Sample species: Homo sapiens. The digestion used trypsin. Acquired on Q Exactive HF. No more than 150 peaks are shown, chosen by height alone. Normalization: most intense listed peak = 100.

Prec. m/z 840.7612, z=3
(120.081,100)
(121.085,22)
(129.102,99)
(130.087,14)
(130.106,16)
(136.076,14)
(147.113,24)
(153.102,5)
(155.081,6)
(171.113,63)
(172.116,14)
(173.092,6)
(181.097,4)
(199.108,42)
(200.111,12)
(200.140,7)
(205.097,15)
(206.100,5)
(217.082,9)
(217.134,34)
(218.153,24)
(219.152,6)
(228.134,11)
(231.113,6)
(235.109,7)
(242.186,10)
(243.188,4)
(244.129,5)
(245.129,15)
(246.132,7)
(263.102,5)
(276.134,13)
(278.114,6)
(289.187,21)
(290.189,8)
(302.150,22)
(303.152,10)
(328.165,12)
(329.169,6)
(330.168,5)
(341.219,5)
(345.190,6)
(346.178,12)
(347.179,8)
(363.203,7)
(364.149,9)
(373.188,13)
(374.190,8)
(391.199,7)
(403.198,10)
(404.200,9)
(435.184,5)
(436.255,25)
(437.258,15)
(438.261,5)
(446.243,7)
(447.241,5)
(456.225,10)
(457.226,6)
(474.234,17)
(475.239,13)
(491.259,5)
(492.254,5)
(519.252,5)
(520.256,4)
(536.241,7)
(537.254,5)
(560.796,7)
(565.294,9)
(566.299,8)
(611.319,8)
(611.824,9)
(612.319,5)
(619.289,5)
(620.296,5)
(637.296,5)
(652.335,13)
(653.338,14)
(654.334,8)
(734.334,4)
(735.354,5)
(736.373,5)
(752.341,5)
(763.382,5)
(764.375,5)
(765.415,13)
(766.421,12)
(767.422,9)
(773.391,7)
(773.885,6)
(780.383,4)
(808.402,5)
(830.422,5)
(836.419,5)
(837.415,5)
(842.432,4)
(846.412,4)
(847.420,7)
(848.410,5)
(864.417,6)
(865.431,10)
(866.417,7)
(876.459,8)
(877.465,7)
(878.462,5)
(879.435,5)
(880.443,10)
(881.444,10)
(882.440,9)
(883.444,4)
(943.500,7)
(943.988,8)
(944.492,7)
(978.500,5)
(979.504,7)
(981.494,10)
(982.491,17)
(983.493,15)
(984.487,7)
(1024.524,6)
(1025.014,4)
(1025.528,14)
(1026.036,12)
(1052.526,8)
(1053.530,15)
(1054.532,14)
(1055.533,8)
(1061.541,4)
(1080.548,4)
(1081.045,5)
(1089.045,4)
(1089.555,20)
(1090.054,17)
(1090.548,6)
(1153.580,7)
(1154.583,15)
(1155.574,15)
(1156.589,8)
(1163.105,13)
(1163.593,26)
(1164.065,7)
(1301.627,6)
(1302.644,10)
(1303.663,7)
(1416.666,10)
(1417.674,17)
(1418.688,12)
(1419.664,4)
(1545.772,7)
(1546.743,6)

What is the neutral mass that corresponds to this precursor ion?
Take the m/z, subtract 1.00728, multiply what remains by 3, and you get 2519.262 Da.

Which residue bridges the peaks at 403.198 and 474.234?
The interval measures 71.036 and matches alanine (A), residue mass 71.037.

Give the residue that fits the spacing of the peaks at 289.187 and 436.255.
The spacing of 147.068 matches phenylalanine (F), whose residue mass is 147.068.

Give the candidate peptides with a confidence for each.
TPFGAYGGLLKDFTATDLSEFAAK
Est. probability: 0.99

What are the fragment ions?
imm(F) 120.081
y1-H2O 129.102
a2 171.113
b2 199.108
internal PF-CO 217.134
y4 436.255
y1 147.113
y2 218.153
internal PFG 302.150
imm(F) M+1 121.085
y3 289.187
b5 474.234
y1-H2O M+1 130.106
internal PF 245.129
y4 M+1 437.258
internal FG 205.097
imm(Y) 136.076
a2 M+1 172.116
y1-NH3 130.087
internal PFGA 373.188
y6 652.335
y7 765.415
internal FGA 276.134
b3 346.178
b2 M+1 200.111
y7 M+1 766.421
b3-H2O 328.165
internal GGL 228.134
y8 M+1 881.444
y8 880.443
y9 981.494
b5-H2O 456.225
internal LK 242.186
b4 403.198
internal PFG M+1 303.152
y8 M+2 882.440
y5 565.294
internal TD 217.082
internal DFT 364.149
y7 M+2 767.422
y10 1052.526
y16-H2O++ 876.459
y3 M+1 290.189
y11 1153.580
internal AY 235.109
internal KDF 391.199
y2-H2O 200.140
a5 446.243
b5-H2O M+1 457.226
internal YGG 278.114
b9 864.417
internal TA-H2O 155.081
internal TA 173.092
b3-H2O M+1 329.169
y14-H2O++ 763.382
b6-H2O 619.289
internal TDL 330.168
internal GGLL 341.219
y4 M+2 438.261
internal DFTA 435.184
b19++ 978.500
internal KD 244.129
internal DF 263.102
b6 637.296
internal FG M+1 206.100
y8 M+3 883.444
b9-H2O 846.412
b2-H2O 181.097

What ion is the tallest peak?
Ion: imm(F). m/z: 120.081. Corresponds to the immonium ion of phenylalanine.

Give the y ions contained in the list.
y1, y2, y3, y4, y5, y6, y7, y8, y9, y10 and y11.

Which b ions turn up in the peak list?
b2, b3, b4, b5, b6, b9 and b19.

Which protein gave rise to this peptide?
3-ketoacyl-CoA thiolase, mitochondrial (ACAA2, P42765), residues 15 to 38.